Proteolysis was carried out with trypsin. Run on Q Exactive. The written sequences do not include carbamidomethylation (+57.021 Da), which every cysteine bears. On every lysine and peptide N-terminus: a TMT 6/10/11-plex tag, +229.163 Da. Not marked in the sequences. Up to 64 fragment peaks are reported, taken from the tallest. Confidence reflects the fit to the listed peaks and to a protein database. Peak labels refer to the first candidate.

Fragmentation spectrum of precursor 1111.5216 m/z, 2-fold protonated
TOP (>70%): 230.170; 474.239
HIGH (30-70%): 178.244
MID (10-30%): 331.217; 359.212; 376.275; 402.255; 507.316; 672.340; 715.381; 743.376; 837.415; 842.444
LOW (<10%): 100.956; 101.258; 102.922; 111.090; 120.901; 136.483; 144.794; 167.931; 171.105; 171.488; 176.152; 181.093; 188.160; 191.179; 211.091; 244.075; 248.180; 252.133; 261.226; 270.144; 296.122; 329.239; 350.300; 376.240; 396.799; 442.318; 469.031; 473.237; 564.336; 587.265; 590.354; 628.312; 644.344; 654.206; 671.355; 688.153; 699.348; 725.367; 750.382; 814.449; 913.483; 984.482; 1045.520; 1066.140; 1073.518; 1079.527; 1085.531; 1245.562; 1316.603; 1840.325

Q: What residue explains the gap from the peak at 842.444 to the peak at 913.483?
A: The gap comes to 71.039. The residue that fits is alanine (A), residue mass 71.037.

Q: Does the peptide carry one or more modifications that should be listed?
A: Yes. On the peptide: oxidation on M13.

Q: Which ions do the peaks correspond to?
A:
474.239 b2
230.170 cleaved tag
359.212 b1
743.376 b5
331.217 a1
376.275 y1
842.444 b6
715.381 a5
672.340 b4
837.415 y5-CH4SO
507.316 y2
590.354 y3-CH4SO
750.382 y4-CH4SO
1245.562 y8-CH4SO
814.449 a6
1073.518 b8
644.344 a4
913.483 b7
1085.531 y7-CH4SO
984.482 y6-CH4SO
252.133 internal-PTA-H2O
1316.603 y9-CH4SO
270.144 internal-PTA
1045.520 a8
1079.527 precursor-CH4SO²⁺
725.367 b5-H2O

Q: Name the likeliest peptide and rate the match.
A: EDPTAVACTFSCM[+15.9949]MK
P(correct): 0.98

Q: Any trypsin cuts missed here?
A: Count: 0.

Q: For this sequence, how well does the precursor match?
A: Computed m/z 1111.5219, giving -0.3 ppm error.

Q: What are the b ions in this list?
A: b1, b2, b4, b5, b6, b7 and b8.